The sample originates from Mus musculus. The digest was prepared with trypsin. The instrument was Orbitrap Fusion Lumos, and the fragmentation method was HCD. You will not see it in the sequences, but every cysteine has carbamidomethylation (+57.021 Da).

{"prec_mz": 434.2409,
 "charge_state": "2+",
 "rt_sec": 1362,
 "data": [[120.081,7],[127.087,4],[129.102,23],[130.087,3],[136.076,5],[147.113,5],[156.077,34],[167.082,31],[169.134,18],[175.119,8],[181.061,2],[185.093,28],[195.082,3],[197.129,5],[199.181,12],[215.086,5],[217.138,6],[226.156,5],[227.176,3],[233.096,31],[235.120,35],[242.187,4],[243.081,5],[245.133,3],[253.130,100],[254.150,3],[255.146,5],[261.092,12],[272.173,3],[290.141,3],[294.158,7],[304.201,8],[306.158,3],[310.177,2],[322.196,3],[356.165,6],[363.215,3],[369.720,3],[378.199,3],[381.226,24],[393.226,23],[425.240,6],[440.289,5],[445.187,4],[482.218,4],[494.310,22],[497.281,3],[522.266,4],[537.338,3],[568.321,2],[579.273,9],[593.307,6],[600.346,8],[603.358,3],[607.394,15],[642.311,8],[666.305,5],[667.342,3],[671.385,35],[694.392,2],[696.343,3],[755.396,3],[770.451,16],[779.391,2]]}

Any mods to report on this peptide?
No, there is none to report.

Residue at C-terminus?
H, histidine.

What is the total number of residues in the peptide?
Peptide length = 7 residues.

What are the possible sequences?
EMLLKPH
Certainty: almost certain, 99%

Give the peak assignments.
156.077 y1, 199.181 int LL-CO, 217.138 int ML-CO, 226.156 int KP, 227.176 int LL, 233.096 a2, 235.120 y2-H2O, 242.187 int LK, 243.081 b2-H2O, 245.133 int ML, 253.130 y2, 261.092 b2, 304.201 y5++, 356.165 b3-H2O, 363.215 y3-H2O, 369.720 y6++, 381.226 y3, 425.240 p-H2O++, 494.310 y4, 607.394 y5, 694.392 b6-H2O

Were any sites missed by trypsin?
No missed cleavages.

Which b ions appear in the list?
b2.